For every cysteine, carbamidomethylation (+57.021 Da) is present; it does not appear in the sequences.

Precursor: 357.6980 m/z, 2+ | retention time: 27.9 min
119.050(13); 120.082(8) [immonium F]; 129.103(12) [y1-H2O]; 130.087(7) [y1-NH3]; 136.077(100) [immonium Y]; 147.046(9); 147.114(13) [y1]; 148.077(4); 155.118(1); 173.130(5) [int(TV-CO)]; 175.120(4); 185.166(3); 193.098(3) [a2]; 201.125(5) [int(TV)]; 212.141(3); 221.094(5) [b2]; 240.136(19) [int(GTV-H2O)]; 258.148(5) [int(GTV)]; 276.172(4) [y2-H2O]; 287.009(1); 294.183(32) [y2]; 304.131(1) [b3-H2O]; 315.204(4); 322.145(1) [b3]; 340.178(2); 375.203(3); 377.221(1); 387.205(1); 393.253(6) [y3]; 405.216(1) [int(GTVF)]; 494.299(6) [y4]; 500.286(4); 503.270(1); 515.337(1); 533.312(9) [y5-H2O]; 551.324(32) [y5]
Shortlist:
1) YGTVFK (0.99)
PTMs: none
Calculated monoisotopic mass: 713.3748 Da
Matched intensity: 83%
Cleavages seen: 5 of 5
Observed mass: 713.381 Da
Order not fixed by the main ion series: none

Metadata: Taxon: Homo sapiens. The fragments were produced by HCD.